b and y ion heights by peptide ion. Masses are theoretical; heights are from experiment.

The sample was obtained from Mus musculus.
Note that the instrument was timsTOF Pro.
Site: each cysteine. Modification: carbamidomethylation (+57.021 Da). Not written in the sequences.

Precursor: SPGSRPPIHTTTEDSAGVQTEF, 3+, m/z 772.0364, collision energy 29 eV
BEGIN PEAKS
295.1288 = 32 <y2+>,
396.1765 = 74 <y3+>,
465.2512 = 45 <b9++>,
485.2467 = 39 <b5+>,
515.7751 = 23 <b10++>,
524.2351 = 47 <y4+>,
566.2989 = 60 <b11++>,
623.3035 = 45 <y5+>,
680.3250 = 58 <y6+>,
681.3441 = 34 <b13++>,
738.8575 = 34 <b14++>,
751.3621 = 51 <y7+>,
782.3735 = 59 <b15++>,
792.4363 = 15 <b8+>,
817.8921 = 34 <b16++>,
818.3785 = 45 <y15++>,
838.3941 = 22 <y8+>,
846.4028 = 52 <b17++>,
895.9370 = 100 <b18++>,
929.4952 = 28 <b9+>,
953.4211 = 50 <y9+>,
959.9663 = 86 <b19++>,
1010.4902 = 61 <b20++>,
1065.5085 = 36 <y20++>,
1075.0115 = 45 <b21++>,
1082.4636 = 36 <y10+>
END PEAKS

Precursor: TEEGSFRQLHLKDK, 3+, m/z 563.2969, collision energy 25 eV
BEGIN PEAKS
360.1401 = 59 <b3+>,
417.1616 = 47 <b4+>,
592.8486 = 79 <y9++>,
593.2860 = 80 <b10++>,
636.3646 = 72 <y10++>,
640.3777 = 49 <y5+>,
664.8753 = 55 <y11++>,
729.3966 = 100 <y12++>,
771.3890 = 41 <b13++>,
793.9179 = 83 <y13++>,
935.4218 = 33 <b8+>
END PEAKS

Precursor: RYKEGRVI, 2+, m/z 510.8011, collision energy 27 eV
BEGIN PEAKS
444.2929 = 51 <y4+>,
573.3355 = 29 <y5+>,
577.3093 = 21 <b4+>,
634.3307 = 100 <b5+>,
701.4304 = 19 <y6+>,
790.4318 = 64 <b6+>,
864.4938 = 44 <y7+>
END PEAKS

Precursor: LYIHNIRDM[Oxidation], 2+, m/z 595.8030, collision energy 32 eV
BEGIN PEAKS
390.2387 = 19 <b3+>,
437.1813 = 45 <y3+>,
527.2977 = 20 <b4+>,
550.2654 = 75 <y4+>,
641.3406 = 33 <b5+>,
664.3083 = 64 <y5+>,
801.3672 = 100 <y6+>,
914.4512 = 27 <y7+>,
1077.5146 = 20 <y8+>
END PEAKS

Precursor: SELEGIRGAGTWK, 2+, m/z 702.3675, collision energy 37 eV
BEGIN PEAKS
330.1660 = 100 <b3+>,
491.2613 = 48 <y4+>,
516.2300 = 64 <b5+>,
619.3198 = 25 <y6+>,
629.3141 = 30 <b6+>,
785.4152 = 97 <b7+>,
913.4738 = 38 <b9+>,
945.5265 = 32 <y9+>,
970.4952 = 44 <b10+>,
1071.5430 = 56 <b11+>,
1074.5691 = 62 <y10+>
END PEAKS